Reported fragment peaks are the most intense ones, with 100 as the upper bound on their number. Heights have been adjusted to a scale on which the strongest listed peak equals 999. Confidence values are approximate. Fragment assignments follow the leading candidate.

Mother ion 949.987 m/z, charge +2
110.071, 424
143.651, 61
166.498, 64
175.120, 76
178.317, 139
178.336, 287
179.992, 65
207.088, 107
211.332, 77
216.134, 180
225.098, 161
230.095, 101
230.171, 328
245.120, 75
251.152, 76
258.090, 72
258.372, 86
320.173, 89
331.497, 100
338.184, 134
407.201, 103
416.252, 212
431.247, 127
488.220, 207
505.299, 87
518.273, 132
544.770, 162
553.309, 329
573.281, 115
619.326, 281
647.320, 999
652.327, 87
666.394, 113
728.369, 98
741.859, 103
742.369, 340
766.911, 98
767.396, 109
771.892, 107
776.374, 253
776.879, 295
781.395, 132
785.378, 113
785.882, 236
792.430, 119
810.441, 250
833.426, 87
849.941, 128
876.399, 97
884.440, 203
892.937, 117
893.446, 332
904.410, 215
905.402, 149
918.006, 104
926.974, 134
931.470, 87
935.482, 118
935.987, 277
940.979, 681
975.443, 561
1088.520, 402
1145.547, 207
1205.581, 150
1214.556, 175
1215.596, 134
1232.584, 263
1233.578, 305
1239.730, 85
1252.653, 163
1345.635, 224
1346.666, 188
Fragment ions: no assignments
Candidates: unassigned
Precursor neutral mass: 1897.959 Da

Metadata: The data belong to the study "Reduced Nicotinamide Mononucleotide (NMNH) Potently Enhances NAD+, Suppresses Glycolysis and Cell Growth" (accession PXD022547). Organism: Homo sapiens. Experimental condition: material: cultured cells. Cleaved with trypsin. Recorded with HCD fragmentation (instrument: Orbitrap Fusion Lumos).